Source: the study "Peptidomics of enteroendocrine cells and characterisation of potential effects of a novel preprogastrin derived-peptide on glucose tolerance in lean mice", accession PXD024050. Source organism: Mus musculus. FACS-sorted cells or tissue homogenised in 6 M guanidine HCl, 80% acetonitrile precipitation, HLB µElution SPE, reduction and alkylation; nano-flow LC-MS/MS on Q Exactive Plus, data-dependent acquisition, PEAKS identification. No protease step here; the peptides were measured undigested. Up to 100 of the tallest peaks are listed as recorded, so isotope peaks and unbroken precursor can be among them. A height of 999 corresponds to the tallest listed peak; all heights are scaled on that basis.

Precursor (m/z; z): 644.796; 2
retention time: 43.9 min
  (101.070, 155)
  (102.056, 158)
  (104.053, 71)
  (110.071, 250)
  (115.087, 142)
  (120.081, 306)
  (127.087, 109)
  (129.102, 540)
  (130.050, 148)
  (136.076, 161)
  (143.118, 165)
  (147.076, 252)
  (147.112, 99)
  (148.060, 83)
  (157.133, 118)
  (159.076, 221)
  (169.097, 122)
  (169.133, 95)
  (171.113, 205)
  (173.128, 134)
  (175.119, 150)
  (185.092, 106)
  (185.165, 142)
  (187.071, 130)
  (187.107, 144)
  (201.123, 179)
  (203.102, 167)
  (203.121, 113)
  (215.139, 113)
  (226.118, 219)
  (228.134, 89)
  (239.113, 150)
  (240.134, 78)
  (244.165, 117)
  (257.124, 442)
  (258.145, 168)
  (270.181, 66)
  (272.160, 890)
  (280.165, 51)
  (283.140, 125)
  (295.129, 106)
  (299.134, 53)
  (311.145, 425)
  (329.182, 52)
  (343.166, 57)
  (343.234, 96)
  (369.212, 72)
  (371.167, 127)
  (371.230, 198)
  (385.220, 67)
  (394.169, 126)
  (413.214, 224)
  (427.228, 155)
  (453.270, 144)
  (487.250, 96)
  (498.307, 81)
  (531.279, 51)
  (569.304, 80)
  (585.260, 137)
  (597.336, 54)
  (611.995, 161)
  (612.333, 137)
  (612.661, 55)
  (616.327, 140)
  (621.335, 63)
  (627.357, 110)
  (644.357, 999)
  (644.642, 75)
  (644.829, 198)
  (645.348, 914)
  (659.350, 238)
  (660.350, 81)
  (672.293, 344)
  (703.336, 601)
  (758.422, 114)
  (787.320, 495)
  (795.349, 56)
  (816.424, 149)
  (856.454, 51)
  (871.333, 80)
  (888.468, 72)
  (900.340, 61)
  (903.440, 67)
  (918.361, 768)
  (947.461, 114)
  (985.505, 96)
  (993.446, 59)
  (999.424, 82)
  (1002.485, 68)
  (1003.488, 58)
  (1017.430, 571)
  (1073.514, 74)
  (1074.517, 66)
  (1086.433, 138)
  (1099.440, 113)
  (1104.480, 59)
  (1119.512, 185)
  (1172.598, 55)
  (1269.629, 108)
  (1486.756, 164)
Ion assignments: y_2 at 257.12; y_4 at 413.21; y_6 at 585.26; y_7 at 672.29; y_8 at 787.32; y_9 at 918.36; y_10 at 1017.43; b_2 at 159.08; b_3 at 272.16; b_4 at 371.23; y_2-H2O at 239.11; y_10-H2O at 999.42; a_3 at 244.17; a_4 at 343.23; internal-GVT-H2O at 240.13; internal-GVT at 258.15; internal-GIV at 270.18; immonium M at 104.05; immonium H at 110.07
Potential peptides:
#1 TGIVMDSGDGVTH: secure
Molecular formula: C52H85N15O21S | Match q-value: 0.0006 | Residues whose order the peaks leave open: T1-G2, G8-D9, G10-V11, T12-H13